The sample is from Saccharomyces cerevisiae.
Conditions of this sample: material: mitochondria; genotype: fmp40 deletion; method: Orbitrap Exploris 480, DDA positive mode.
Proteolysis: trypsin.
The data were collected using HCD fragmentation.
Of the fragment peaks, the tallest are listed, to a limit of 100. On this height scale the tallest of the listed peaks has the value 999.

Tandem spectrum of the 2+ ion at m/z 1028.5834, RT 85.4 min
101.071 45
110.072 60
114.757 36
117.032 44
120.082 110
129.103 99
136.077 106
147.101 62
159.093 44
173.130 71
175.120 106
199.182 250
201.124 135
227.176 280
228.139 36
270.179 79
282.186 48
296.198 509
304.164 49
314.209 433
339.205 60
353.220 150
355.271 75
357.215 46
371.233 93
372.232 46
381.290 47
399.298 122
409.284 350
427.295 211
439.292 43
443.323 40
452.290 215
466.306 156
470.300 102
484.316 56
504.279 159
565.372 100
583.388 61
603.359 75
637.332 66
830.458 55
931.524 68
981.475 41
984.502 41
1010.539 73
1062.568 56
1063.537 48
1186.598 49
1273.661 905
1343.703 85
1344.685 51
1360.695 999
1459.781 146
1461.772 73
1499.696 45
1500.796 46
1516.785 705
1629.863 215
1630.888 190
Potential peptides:
- IISILGVSPNMTNLVSIER: 99%
Modifications: none
Calculated mass: 2055.1398 Da
Precursor error: +6.0 ppm
Cleavages seen: 11 of 18
Organism: Saccharomyces cerevisiae
Order not fixed by the main ion series: G6-V7, P9-N10, T12-V15, S16-I17
Peak labels:
  175.120 y_1
  304.164 y_2
  504.279 y_4
  931.524 y_8
  1062.568 y_9
  1273.661 y_11
  637.332 y_11(2+)
  1360.695 y_12
  1516.785 y_14
  1629.863 y_15
  227.176 b_2
  314.209 b_3
  427.295 b_4
  296.198 b_3-H2O
  409.284 b_4-H2O
  199.182 a_2
  399.298 a_4
  173.130 internal IS-CO
  201.124 internal IS
  357.215 internal LGVS
  371.233 internal SILG